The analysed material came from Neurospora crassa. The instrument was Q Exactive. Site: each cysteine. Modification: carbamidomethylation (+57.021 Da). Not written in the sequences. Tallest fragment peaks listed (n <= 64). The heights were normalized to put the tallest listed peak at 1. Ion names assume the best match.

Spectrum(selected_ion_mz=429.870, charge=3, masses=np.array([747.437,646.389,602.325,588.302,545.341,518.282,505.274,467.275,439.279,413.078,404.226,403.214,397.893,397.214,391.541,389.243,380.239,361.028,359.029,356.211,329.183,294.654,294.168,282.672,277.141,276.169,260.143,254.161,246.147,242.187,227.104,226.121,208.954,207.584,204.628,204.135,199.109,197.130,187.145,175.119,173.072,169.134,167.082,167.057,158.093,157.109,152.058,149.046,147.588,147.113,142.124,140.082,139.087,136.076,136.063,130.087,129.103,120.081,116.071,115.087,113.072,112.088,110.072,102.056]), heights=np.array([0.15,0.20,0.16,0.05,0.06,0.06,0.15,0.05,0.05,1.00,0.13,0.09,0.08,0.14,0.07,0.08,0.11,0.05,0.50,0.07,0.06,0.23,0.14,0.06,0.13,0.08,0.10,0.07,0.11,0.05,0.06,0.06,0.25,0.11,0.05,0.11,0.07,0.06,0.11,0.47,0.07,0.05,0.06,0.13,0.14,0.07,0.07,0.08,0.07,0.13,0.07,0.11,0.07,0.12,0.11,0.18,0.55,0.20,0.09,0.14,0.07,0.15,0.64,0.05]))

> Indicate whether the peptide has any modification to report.
Yes, as follows: phosphorylation on S5.

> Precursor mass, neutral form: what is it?
First m/z − 1.00728, then × 3: 1286.588 Da.

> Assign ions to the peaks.
| m/z | ion |
|---|---|
| 175.119 | y1 |
| 276.169 | y2 |
| 404.226 | y3 |
| 505.274 | y4 |
| 602.325 | y5 |
| 294.168 | b2 |
| 147.588 | b2++ |
| 260.143 | b4++ |
| 157.109 | y1-H2O |
| 158.093 | y1-NH3 |
| 277.141 | b2-NH3 |
| 588.302 | b5-H3PO4 |
| 294.654 | b5-H3PO4++ |
| 397.214 | parent-H3PO4+++ |
| 110.072 | immonium H |
| 112.088 | immonium R-NH3 |

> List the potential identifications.
HRPQS[Phospho]PTQTR (almost certain, 99%)